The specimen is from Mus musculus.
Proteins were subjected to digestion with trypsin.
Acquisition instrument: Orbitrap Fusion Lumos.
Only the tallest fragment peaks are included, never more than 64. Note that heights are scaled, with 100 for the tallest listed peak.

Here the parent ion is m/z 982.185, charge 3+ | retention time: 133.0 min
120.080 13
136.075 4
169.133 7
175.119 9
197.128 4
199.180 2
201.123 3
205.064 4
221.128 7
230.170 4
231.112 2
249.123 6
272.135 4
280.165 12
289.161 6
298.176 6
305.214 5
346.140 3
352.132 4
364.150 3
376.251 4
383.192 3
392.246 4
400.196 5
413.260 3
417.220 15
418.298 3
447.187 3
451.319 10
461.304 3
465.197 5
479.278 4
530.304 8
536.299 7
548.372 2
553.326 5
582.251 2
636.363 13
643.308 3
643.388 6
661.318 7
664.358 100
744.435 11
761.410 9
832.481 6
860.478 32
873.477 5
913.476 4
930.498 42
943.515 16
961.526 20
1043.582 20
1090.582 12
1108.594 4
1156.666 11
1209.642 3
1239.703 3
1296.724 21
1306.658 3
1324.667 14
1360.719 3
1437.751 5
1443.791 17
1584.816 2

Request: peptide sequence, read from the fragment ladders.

Precursor: m/z 982.185; charge: 3+; neutral mass: 2943.533 Da.

Take water plus a proton (19.018) as the start and read the y series from the C-terminus:
y1 175.119: +156.101 = R
y2 289.161: +114.042 = N
y3 417.220: +128.059 = Q
y4 530.304: +113.084 = L/I
y5 643.388: +113.084 = L/I
y6 744.435: +101.047 = T
y7 873.477: +129.042 = E
y8 930.498: +57.021 = G
y9 1043.582: +113.084 = L/I
y10 1156.666: +113.084 = L/I
y12 1360.719: +204.053 = perhaps G + M(+15.99) (order unknown)
Going from the last y ion to the whole peptide (MH+): 1583.82 = an unread stretch

b-ion ladder, read starting at the N-terminus, from a single proton (1.007):
b1 392.246: +391.239 = S with the terminal +304.21
b2 479.278: +87.032 = S
b3 536.299: +57.021 = G
b4 664.358: +128.059 = Q
b5 761.410: +97.052 = P
b6 860.478: +99.068 = V
b7 961.526: +101.048 = T
b8 1108.594: +147.068 = F
b9 1209.642: +101.048 = T
b10 1324.667: +115.025 = D
b11 1437.751: +113.084 = L/I
b12 1584.816: +147.065 = F

The steps fix [+304.2071]-SSGQPVTFTDLF[gap 204.053]LLGETLLQNR, where a mass stands for residues that they leave open. L stands for leucine or isoleucine, which have the same mass.

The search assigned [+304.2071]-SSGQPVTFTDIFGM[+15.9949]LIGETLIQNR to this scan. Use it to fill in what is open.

204.053 = GM[+15.9949] (calculated 204.057)
Whole peptide: calculated 2943.534 Da, measured 2943.533.

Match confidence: secure
Fragment ions: immonium F = 120.080; internal PV-28 = 169.133; y1 = 175.119; internal PV = 197.128; internal VT = 201.123; internal GM[+15.9949] = 205.064; internal TF-28 = 221.128; internal TF-18 = 231.112; internal TF = 249.123; y2-17 = 272.135; internal PVT-18 = 280.165; y2 = 289.161; internal PVT = 298.176; intact tag = 305.214; internal FTD-18 = 346.140; internal FGM[+15.9949] = 352.132; internal FTD = 364.150; b1 = 392.246; y3-17 = 400.196; y3 = 417.220; internal TFTD = 465.197; b2 = 479.278; y4 = 530.304; b3 = 536.299; a4 = 636.363; y5 = 643.388; internal PVTFTD = 661.318; b4 = 664.358; y6 = 744.435; b5 = 761.410; a6 = 832.481; b6 = 860.478; y7 = 873.477; y8-17 = 913.476; y8 = 930.498; b7-18 = 943.515; b7 = 961.526; y9 = 1043.582; b8-18 = 1090.582; b8 = 1108.594; y10 = 1156.666; b9 = 1209.642; y11-64 = 1239.703; y12-64 = 1296.724; b10-18 = 1306.658; b10 = 1324.667; y12 = 1360.719; b11 = 1437.751; y13-64 = 1443.791; b12 = 1584.816